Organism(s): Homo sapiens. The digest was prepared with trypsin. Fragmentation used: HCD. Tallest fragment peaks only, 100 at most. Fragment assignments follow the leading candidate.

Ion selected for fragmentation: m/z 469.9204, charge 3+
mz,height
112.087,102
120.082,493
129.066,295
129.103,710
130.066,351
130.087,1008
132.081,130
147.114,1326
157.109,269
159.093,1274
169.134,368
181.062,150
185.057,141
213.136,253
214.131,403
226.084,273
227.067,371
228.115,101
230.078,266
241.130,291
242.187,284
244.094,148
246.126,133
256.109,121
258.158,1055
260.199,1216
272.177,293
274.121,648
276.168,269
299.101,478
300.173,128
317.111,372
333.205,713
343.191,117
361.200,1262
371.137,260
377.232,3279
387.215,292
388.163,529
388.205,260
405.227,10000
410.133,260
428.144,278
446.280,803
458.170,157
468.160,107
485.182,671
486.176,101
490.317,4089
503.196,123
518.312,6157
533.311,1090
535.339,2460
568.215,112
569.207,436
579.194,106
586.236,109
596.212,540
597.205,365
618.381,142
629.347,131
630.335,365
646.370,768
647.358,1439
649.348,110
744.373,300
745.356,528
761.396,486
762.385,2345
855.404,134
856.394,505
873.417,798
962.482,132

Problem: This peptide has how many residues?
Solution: 11 amino acid residues.

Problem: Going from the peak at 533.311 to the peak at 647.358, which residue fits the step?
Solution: A difference of 114.047 is observed; it matches asparagine (N), residue mass 114.043.

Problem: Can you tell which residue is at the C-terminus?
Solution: Residue: lysine (K).

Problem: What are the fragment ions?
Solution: 147.114 is y1, 260.199 is y2, 446.280 is y3, 533.311 is y4, 647.358 is y5, 762.385 is y6, 258.158 is b2, 405.227 is b3, 518.312 is b4, 646.370 is b5, 761.396 is b6, 962.482 is b8, 129.103 is y1-H2O, 130.087 is y1-NH3, 242.187 is y2-H2O, 630.335 is y5-NH3, 745.356 is y6-NH3, 873.417 is y7-NH3, 241.130 is b2-NH3, 387.215 is b3-H2O, 388.205 is b3-NH3, 629.347 is b5-NH3, 744.373 is b6-NH3, 377.232 is a3, 490.317 is a4, 230.078 is internal DN, 244.094 is internal QD, 246.126 is internal SW-CO, 256.109 is internal SW-H2O, 272.177 is internal WI-CO, 274.121 is internal SW, 299.101 is internal DNS-H2O, 300.173 is internal WI, 317.111 is internal DNS, 388.163 is internal NSW, 112.087 is Imm-R-NH3, 120.082 is Imm-F, 159.093 is Imm-W

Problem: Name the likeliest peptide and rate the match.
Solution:
1. RTFLQDNSWIK, probability 0.99

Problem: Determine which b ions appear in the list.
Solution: b2, b3, b4, b5, b6 and b8.

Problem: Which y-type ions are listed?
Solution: y1, y2, y3, y4, y5 and y6.

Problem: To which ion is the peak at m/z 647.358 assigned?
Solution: Peak at m/z 647.358, assigned y5: the last 5 residues (NSWIK), charge 1+.